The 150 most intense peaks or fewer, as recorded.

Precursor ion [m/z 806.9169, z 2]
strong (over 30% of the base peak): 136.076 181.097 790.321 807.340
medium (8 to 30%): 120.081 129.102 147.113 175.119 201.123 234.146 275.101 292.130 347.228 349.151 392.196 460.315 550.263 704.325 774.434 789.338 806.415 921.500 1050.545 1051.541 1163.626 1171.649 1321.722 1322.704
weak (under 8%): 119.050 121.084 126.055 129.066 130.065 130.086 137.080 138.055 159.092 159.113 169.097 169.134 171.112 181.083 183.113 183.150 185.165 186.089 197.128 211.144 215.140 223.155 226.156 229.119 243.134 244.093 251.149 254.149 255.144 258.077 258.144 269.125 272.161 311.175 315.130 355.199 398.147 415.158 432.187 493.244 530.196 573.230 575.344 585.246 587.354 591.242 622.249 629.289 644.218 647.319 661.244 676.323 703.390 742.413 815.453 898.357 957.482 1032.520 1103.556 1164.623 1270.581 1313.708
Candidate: YQGTIEFAQDIISK - 0.99
Mods: none
Molecular formula: C73H113N17O24
Theoretical neutral mass: 1611.8144 Da
Precursor error: +3.0 ppm
Matched intensity: 49%
Protein: VWFD domain-containing protein (DPMN_085264, A0A9D3YFR2)
Residues: 2477-2490
Protein's organism: Dreissena polymorpha
Observed mass: 1611.819 Da
Residues whose order the peaks leave open: Y1-Q2
Fragment annotation:
F immonium	120.081
F immonium iso1	121.084
y(1)-H2O	129.102
y(1)-NH3	130.086
Y immonium	136.076
Y immonium iso1	137.080
y(1)	147.113
internal-IS-H2O	183.113
internal-QG	186.089
internal-TI-H2O	197.128
internal-IS	201.123
internal-TI	215.140
internal-DI	229.119
y(2)	234.146
internal-IE	243.134
internal-QD	244.093
internal-GTI-H2O	254.149
internal-GTI	272.161
b(2)-NH3	275.101
b(2)	292.130
internal-AQD	315.130
y(3)	347.228
b(3)	349.151
b(4)-H2O	432.187
y(4)	460.315
y(5)	575.344
y(6)	703.390
y(7)	774.434
y(8)	921.500
y(9)-H2O	1032.520
y(9)	1050.545
y(9) iso1	1051.541
y(10)	1163.626
y(10) iso1	1164.623
y(12)	1321.722

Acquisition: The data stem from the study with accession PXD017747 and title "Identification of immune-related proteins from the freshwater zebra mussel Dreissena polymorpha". In terms of species, the sample is from Dreissena polymorpha. The sample was digested using trypsin. The peptides were measured on Q Exactive HF.